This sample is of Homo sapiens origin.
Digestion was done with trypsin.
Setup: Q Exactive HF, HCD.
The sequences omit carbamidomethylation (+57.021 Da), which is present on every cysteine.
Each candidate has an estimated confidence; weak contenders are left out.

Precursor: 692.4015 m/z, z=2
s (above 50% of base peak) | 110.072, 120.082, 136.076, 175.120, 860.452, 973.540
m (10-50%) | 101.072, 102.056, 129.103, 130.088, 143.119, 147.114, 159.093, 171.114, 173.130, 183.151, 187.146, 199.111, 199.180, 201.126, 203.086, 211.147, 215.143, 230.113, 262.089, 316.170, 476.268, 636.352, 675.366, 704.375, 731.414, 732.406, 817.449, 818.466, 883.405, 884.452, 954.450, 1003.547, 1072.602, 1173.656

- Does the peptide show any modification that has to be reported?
  None.

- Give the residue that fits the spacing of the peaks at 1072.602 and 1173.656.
  The match is threonine (T): gap 101.054, residue mass 101.048.

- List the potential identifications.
  LPTVLESELVQR (99%)

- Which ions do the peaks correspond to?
  101.07 (Imm-Q); 102.06 (Imm-E); 175.12 (y1); 183.15 (a2); 211.15 (b2); 731.41 (y6); 860.45 (y7); 973.54 (y8); 1072.60 (y9); 1173.66 (y10)

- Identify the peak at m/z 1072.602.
  That's y9 at m/z 1072.602, in other words the last 9 residues (VLESELVQR), charge 1+.